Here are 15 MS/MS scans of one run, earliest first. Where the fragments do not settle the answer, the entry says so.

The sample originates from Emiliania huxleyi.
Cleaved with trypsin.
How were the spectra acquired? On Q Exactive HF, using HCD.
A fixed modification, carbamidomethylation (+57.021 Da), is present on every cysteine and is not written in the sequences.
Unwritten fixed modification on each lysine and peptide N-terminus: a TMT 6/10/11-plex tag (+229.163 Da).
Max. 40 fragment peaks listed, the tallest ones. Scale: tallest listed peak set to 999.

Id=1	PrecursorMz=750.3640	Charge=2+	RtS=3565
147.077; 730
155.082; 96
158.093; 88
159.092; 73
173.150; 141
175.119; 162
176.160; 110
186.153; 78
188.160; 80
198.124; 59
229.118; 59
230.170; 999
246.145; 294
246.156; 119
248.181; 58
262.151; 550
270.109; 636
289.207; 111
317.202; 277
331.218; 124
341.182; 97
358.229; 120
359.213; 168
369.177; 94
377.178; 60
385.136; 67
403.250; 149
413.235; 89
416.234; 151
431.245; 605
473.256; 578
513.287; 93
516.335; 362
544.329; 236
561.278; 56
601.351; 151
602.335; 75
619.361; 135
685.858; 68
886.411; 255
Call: EGPPPGWGDDSR as its M+1 isotope
Conf.: 99%
Measured neutral mass: 1498.713 Da (M+1 peak)
Fragment matches: {"158.09": "y1-NH3", "159.09": "W immonium", "175.12": "y1", "230.17": "intact tag", "262.15": "y2", "331.22": "a1", "359.21": "b1", "377.18": "y3", "416.23": "b2", "513.29": "b3"}

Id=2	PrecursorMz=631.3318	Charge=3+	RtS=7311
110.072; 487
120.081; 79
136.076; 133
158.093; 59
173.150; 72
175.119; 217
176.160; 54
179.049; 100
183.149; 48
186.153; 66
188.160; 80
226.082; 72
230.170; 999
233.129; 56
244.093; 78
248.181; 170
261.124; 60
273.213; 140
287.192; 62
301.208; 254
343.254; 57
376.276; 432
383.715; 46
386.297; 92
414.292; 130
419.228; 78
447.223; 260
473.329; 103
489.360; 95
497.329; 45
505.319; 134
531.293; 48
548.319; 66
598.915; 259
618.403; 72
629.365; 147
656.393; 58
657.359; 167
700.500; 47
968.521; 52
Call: GCPLHEGYTVPYLR as its M+1 isotope
Conf.: 90%
Measured neutral mass: 1890.974 Da (M+1 peak)
Fragment matches: {"110.07": "H immonium", "136.08": "Y immonium", "158.09": "y1-NH3", "175.12": "y1", "230.17": "intact tag", "287.19": "b1", "419.23": "a2", "447.22": "b2", "531.29": "y4-NH3", "548.32": "y4", "629.37": "a4", "657.36": "b4", "968.52": "y8"}

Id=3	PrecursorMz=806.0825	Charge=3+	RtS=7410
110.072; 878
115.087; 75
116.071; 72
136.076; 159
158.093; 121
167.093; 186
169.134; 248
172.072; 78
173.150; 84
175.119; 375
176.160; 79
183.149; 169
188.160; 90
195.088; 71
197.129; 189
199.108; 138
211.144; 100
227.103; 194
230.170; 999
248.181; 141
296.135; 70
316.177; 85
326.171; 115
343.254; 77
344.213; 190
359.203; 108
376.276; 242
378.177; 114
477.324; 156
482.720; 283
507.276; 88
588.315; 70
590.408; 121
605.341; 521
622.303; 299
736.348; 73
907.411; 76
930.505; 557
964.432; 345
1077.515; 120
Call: NYDNGNGIITGHPVEPIYGR as its M+1 isotope
Conf.: 99%
Measured neutral mass: 2415.226 Da (M+1 peak)
Fragment matches: {"110.07": "H immonium", "136.08": "Y immonium", "158.09": "y1-NH3", "167.09": "internal GH-CO", "169.13": "internal PV-CO", "172.07": "internal NG", "175.12": "y1", "183.15": "internal PI-CO", "195.09": "internal GH", "197.13": "internal PV", "199.11": "internal EP-CO", "211.14": "internal PI", "227.10": "internal EP", "230.17": "intact tag", "296.14": "internal TGH", "326.17": "internal PVE", "344.21": "b1", "378.18": "y3-NH3", "507.28": "b2", "588.32": "y5-NH3", "605.34": "y5", "622.30": "b3", "736.35": "b4", "907.41": "b6", "930.51": "y8", "964.43": "b7", "1077.52": "b8"}

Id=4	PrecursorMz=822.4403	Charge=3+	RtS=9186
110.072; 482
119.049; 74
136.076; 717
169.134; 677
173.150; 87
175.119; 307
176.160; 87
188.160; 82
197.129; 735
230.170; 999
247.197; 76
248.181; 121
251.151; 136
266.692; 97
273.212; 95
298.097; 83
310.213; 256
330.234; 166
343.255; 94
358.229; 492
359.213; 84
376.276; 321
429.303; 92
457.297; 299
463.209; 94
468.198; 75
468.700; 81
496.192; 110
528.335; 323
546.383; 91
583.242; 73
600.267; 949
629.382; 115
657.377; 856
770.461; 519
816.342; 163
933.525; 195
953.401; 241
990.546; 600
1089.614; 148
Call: QVAELYGVPVILHTDHCQR as its M+1 isotope
Conf.: 99%
Measured neutral mass: 2464.299 Da (M+1 peak)
Fragment matches: {"110.07": "H immonium", "136.08": "Y immonium", "169.13": "internal VP-CO", "175.12": "y1", "197.13": "internal VP", "230.17": "intact tag", "251.15": "internal LH", "298.10": "internal HC", "310.21": "internal PVI", "330.23": "a1", "358.23": "b1", "429.30": "a2", "457.30": "b2", "463.21": "y3", "468.20": "y7-H2O(2+)", "468.70": "y7-H2O(2+) iso1", "528.34": "b3", "583.24": "y4-NH3", "600.27": "y4", "629.38": "a4", "657.38": "b4", "770.46": "b5", "816.34": "y6", "933.53": "b6", "953.40": "y7", "990.55": "b7", "1089.61": "b8"}

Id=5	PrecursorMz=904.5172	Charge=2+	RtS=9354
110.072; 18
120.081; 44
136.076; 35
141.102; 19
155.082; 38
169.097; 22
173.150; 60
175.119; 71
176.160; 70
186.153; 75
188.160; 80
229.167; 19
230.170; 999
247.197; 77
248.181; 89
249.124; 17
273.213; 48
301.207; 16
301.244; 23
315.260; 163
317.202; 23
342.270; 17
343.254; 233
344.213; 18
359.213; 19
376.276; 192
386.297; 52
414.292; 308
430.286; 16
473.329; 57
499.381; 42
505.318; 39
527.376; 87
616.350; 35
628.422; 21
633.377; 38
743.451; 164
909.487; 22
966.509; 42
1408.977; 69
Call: LAITDVGP(+15.99)YQEK
Conf.: 75%
Measured neutral mass: 1807.020 Da
Fragment matches: {"136.08": "Y immonium", "230.17": "intact tag", "315.26": "a1", "343.25": "b1", "376.28": "y1", "386.30": "a2", "414.29": "b2", "499.38": "a3", "505.32": "y2", "527.38": "b3", "616.35": "y3-NH3", "628.42": "b4", "633.38": "y3", "743.45": "b5", "909.49": "y5", "966.51": "y6"}

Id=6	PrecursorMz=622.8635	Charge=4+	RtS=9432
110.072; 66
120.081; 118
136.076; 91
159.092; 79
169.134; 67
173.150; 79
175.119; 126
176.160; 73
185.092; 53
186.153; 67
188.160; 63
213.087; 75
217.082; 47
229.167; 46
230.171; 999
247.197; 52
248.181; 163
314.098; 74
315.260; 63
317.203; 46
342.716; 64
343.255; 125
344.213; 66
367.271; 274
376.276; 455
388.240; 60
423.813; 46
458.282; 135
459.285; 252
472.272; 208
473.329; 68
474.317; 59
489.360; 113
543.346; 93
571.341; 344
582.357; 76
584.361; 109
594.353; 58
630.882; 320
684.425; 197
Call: GANVLVDDTLPSEVDKK as its M+1 isotope
Conf.: 99%
Measured neutral mass: 2487.425 Da (M+1 peak)
Fragment matches: {"230.17": "intact tag", "367.27": "y2(2+)", "376.28": "y1", "472.27": "b3", "474.32": "y4(2+)", "543.35": "a4", "571.34": "b4", "582.36": "y6(2+)", "630.88": "y7(2+)", "684.43": "b5"}

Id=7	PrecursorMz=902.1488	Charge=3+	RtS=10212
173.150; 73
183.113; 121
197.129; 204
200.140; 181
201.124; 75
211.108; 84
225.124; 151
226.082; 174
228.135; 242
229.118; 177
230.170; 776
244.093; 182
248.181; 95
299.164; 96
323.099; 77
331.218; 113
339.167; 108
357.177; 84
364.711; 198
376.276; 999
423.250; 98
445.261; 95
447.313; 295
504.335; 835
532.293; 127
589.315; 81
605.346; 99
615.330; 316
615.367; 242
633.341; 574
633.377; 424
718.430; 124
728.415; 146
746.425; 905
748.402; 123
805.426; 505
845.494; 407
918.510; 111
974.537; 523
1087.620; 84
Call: TNSTLVELNINENNLGDEGAK as its M+1 isotope
Conf.: 98%
Measured neutral mass: 2703.425 Da (M+1 peak)
Fragment matches: {"200.14": "internal LN-CO", "201.12": "internal VE-CO", "211.11": "internal VE-H2O", "226.08": "internal NE-H2O", "228.14": "internal LN", "229.12": "internal VE", "230.17": "intact tag", "244.09": "internal NE", "331.22": "b1", "339.17": "internal ELN-H2O", "357.18": "internal ELN", "376.28": "y1", "445.26": "b2", "447.31": "y2", "504.34": "y3", "532.29": "b3", "605.35": "a4", "615.33": "b4-H2O", "615.37": "y4-H2O", "633.34": "b4", "633.38": "y4", "718.43": "a5", "728.42": "b5-H2O", "746.43": "b5", "748.40": "y5", "805.43": "y6", "845.49": "b6", "918.51": "y7", "974.54": "b7", "1087.62": "b8"}

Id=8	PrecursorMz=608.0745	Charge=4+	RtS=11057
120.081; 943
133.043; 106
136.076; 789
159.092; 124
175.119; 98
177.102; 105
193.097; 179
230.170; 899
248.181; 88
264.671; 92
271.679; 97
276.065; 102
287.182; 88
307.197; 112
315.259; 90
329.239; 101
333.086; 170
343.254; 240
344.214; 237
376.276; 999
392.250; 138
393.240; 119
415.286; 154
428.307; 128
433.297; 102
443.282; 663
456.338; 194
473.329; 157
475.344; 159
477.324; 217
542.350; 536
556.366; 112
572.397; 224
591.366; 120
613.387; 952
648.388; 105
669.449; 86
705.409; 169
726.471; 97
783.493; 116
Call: NVVALGAGFCDGLGYGGNTK as its M+1 isotope
Conf.: 99%
Measured neutral mass: 2428.269 Da (M+1 peak)
Fragment matches: {"120.08": "F immonium", "133.04": "C(cam) immonium", "136.08": "Y immonium", "230.17": "intact tag", "276.07": "internal CD", "287.18": "y3-H2O(2+)", "333.09": "internal CDG", "344.21": "b1", "376.28": "y1", "415.29": "a2", "443.28": "b2", "477.32": "y2", "542.35": "b3", "591.37": "y3", "613.39": "b4", "648.39": "y4", "705.41": "y5", "726.47": "b5", "783.49": "b6"}

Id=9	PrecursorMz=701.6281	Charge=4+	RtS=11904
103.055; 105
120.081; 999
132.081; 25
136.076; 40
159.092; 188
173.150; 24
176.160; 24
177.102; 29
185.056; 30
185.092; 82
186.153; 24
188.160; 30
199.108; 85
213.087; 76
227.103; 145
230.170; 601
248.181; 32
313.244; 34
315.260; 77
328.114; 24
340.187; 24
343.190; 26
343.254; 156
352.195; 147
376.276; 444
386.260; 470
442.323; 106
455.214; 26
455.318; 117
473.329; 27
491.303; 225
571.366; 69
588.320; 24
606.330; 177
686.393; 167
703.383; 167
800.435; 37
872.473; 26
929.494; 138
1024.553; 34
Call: IVEDWGFPKPEIDDPDDK as its M+1 isotope
Conf.: 99%
Measured neutral mass: 2802.483 Da (M+1 peak)
Fragment matches: {"120.08": "F immonium", "159.09": "W immonium", "185.09": "internal DP-CO", "199.11": "internal PE-CO", "213.09": "internal DP", "227.10": "internal PE", "230.17": "intact tag", "315.26": "a1", "328.11": "internal DDP", "340.19": "internal PEI", "343.19": "y4-H2O(2+)", "343.25": "b1", "352.20": "y4(2+)", "376.28": "y1", "442.32": "b2", "455.21": "internal PEID", "455.32": "internal PK", "491.30": "y2", "571.37": "b3", "588.32": "y3-H2O", "606.33": "y3", "686.39": "b4", "703.38": "y4", "872.47": "b5", "929.49": "b6"}

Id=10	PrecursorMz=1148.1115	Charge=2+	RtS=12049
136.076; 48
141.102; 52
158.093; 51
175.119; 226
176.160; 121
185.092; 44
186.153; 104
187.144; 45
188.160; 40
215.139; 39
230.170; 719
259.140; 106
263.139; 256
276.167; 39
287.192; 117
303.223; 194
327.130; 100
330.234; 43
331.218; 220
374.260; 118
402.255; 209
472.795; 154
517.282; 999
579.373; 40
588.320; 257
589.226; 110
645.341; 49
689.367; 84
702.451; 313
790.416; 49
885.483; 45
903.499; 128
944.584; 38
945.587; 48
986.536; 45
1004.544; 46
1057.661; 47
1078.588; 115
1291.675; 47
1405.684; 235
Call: TADATTLTPDNFDIVTLTR as its M+1 isotope
Conf.: 99%
Measured neutral mass: 2294.208 Da (M+1 peak)
Fragment matches: {"158.09": "y1-NH3", "175.12": "y1", "187.14": "internal TL-CO", "215.14": "internal TL", "230.17": "intact tag", "259.14": "y2-NH3", "276.17": "y2", "303.22": "a1", "327.13": "internal PDN", "331.22": "b1", "374.26": "a2", "402.26": "b2", "517.28": "b3", "588.32": "b4", "589.23": "internal PDNFD", "689.37": "b5", "702.45": "y6", "790.42": "b6", "885.48": "b7-H2O", "903.50": "b7", "986.54": "b8-H2O", "1004.54": "b8", "1078.59": "y9"}

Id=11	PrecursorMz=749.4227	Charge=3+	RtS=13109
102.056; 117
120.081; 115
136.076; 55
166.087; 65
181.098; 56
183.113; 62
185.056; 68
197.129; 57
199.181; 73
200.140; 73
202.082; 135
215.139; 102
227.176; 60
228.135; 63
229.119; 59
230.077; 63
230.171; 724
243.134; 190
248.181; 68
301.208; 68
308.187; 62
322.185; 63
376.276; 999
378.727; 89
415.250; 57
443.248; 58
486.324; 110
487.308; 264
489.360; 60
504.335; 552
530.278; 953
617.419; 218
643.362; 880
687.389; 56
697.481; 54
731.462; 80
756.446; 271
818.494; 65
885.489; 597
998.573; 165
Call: ANDIIELLDNSSNLQK as its M+1 isotope
Conf.: 99%
Measured neutral mass: 2245.246 Da (M+1 peak)
Fragment matches: {"102.06": "E immonium", "199.18": "internal II-CO", "200.14": "internal NL-CO", "202.08": "internal NS", "215.14": "internal IE-CO", "227.18": "internal II", "228.14": "internal NL", "229.12": "internal DI", "230.08": "internal ND", "230.17": "intact tag", "243.13": "internal IE", "301.21": "b1", "376.28": "y1", "415.25": "b2", "486.32": "y2-H2O", "487.31": "y2-NH3", "504.34": "y2", "530.28": "b3", "617.42": "y3", "643.36": "b4", "731.46": "y4", "756.45": "b5", "818.49": "y5", "885.49": "b6", "998.57": "b7"}

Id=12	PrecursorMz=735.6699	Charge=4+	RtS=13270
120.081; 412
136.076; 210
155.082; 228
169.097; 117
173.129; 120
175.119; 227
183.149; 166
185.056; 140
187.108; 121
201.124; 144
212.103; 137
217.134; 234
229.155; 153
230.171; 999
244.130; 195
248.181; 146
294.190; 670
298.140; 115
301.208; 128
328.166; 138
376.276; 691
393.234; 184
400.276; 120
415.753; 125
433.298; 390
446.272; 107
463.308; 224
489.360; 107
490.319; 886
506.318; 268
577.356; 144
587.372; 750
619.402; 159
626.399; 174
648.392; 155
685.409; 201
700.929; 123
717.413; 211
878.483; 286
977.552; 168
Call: YLIDSGVPFTIVHPGGLLNEPGGK as its M+1 isotope
Conf.: 90%
Measured neutral mass: 2938.650 Da (M+1 peak)
Fragment matches: {"120.08": "F immonium", "136.08": "Y immonium", "155.08": "internal PG", "212.10": "internal PGG", "230.17": "intact tag", "244.13": "internal SGV", "294.19": "y4(2+)", "376.28": "y1", "393.23": "b1", "433.30": "y2", "490.32": "y3", "506.32": "b2", "587.37": "y4", "619.40": "b3", "878.48": "b6", "977.55": "b7"}

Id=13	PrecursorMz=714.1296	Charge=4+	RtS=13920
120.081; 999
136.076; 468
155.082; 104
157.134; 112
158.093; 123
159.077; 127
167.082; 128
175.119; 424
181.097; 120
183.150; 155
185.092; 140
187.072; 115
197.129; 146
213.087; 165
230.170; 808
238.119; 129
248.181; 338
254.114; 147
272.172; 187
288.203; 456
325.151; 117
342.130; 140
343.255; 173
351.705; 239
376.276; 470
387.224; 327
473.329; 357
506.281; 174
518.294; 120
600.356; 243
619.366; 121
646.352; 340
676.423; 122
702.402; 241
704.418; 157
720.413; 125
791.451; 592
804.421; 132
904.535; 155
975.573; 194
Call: FELTAIALPSSAVDADAFSAGATELR as its M+1 isotope
Conf.: 90%
Measured neutral mass: 2852.489 Da (M+1 peak)
Fragment matches: {"120.08": "F immonium", "158.09": "y1-NH3", "159.08": "internal SA", "167.08": "internal PS-H2O", "175.12": "y1", "185.09": "internal PS", "187.07": "internal DA", "230.17": "intact tag", "288.20": "y2", "506.28": "b2", "518.29": "y4", "619.37": "b3", "646.35": "y6", "702.40": "b4-H2O", "720.41": "b4", "791.45": "b5", "804.42": "y8", "904.54": "b6", "975.57": "b7"}

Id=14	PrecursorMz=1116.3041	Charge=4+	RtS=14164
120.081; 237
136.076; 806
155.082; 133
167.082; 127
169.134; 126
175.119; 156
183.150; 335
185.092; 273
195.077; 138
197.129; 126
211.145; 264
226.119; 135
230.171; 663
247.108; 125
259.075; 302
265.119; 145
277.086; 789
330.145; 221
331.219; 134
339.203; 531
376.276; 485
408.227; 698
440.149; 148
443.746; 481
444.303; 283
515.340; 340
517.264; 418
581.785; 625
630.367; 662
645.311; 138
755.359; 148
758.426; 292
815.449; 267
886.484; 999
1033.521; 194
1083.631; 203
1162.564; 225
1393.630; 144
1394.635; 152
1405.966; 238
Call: TLADQGAM(+15.99)EYTTIVAATASDAAPLQFLAPYTGCAVGEHFR as its M+2 isotope
Conf.: 90%
Measured neutral mass: 4461.187 Da (M+2 peak)
Fragment matches: {"120.08": "F immonium", "136.08": "Y immonium", "175.12": "y1", "230.17": "intact tag", "331.22": "b1", "339.20": "internal PLQ", "440.15": "internal M(+15.99)EY", "444.30": "b2", "515.34": "b3", "630.37": "b4", "645.31": "y5", "758.43": "b5", "815.45": "b6", "886.48": "b7", "1033.52": "b8", "1162.56": "b9", "1393.63": "y12", "1394.64": "y12 iso1"}

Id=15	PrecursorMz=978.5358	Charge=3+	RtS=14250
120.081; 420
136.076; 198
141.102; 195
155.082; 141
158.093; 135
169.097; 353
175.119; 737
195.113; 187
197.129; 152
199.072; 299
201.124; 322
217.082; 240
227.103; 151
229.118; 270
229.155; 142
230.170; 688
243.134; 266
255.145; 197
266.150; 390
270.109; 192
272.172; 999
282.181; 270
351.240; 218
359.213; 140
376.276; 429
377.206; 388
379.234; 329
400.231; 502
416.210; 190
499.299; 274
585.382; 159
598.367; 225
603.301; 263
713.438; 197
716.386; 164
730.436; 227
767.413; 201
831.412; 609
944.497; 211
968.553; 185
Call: M(+15.99)PEIDLEADTLPPALLEQLVVQPR as its M+1 isotope
Conf.: 99%
Measured neutral mass: 2932.586 Da (M+1 peak)
Fragment matches: {"141.10": "internal PA-CO", "158.09": "y1-NH3", "169.10": "internal PA", "175.12": "y1", "195.11": "internal PP", "199.07": "internal DT-H2O", "201.12": "internal ID-CO", "217.08": "internal DT", "227.10": "internal PE", "229.12": "internal ID", "230.17": "intact tag", "243.13": "internal EI", "255.15": "y2-NH3", "266.15": "internal PPA", "272.17": "y2", "282.18": "internal PAL", "377.21": "b1", "379.23": "internal LPPA", "400.23": "y3", "499.30": "y4", "598.37": "y5", "603.30": "b3", "716.39": "b4", "730.44": "y13(2+)", "767.41": "b5-CH4SO", "831.41": "b5", "944.50": "b6", "968.55": "y8"}